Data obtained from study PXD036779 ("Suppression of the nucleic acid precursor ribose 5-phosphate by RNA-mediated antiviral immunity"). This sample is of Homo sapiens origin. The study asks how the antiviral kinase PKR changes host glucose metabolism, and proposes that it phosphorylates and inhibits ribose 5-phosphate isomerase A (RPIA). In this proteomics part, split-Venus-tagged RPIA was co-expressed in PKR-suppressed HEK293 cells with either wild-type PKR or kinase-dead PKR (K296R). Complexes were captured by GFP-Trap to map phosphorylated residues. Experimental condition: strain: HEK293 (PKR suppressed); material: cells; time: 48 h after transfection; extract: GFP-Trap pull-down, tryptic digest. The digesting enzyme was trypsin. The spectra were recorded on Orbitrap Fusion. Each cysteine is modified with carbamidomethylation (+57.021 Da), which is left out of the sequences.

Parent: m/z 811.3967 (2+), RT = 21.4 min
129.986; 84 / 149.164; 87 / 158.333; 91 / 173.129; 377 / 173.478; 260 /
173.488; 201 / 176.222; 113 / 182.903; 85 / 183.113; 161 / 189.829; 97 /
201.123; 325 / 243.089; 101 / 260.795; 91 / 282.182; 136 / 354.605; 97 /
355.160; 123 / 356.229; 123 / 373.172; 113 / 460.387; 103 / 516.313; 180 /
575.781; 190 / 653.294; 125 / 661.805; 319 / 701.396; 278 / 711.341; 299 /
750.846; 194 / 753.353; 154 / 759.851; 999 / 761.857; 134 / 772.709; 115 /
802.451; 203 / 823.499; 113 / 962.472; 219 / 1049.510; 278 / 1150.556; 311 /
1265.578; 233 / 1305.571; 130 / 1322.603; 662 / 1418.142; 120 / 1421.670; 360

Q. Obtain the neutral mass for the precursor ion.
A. Take the m/z, subtract 1.00728, multiply what remains by 2, and you get 1620.779 Da.

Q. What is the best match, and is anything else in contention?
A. VTVGDTSCTGQGPSKK (secure)

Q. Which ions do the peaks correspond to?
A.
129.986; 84 unknown / 149.164; 87 unknown / 158.333; 91 unknown / 173.129; 377 a2 / 173.478; 260 unknown /
173.488; 201 unknown / 176.222; 113 unknown / 182.903; 85 unknown / 183.113; 161 b2-H2O / 189.829; 97 unknown /
201.123; 325 b2 / 243.089; 101 unknown / 260.795; 91 unknown / 282.182; 136 b3-H2O / 354.605; 97 unknown /
355.160; 123 unknown / 356.229; 123 unknown / 373.172; 113 internal-TVGD / 460.387; 103 unknown / 516.313; 180 y5 /
575.781; 190 y11 2+ / 653.294; 125 y13-NH3 2+ / 661.805; 319 y13 2+ / 701.396; 278 y7 / 711.341; 299 y14 2+ /
750.846; 194 unknown / 753.353; 154 y15-NH3 2+ / 759.851; 999 unknown / 761.857; 134 y15 2+ / 772.709; 115 unknown /
802.451; 203 y8 / 823.499; 113 unknown / 962.472; 219 y9 / 1049.510; 278 y10 / 1150.556; 311 y11 /
1265.578; 233 y12 / 1305.571; 130 y13-NH3 / 1322.603; 662 y13 / 1418.142; 120 unknown / 1421.670; 360 y14

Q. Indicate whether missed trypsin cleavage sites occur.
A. The count is 1, after K15.

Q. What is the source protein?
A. RISC-loading complex subunit TARBP2 (TARBP2, Q15633), residues 66 to 81.

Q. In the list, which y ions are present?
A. y5, y7, y8, y9, y10, y11, y12, y13, y14 and y15.

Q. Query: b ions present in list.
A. b2.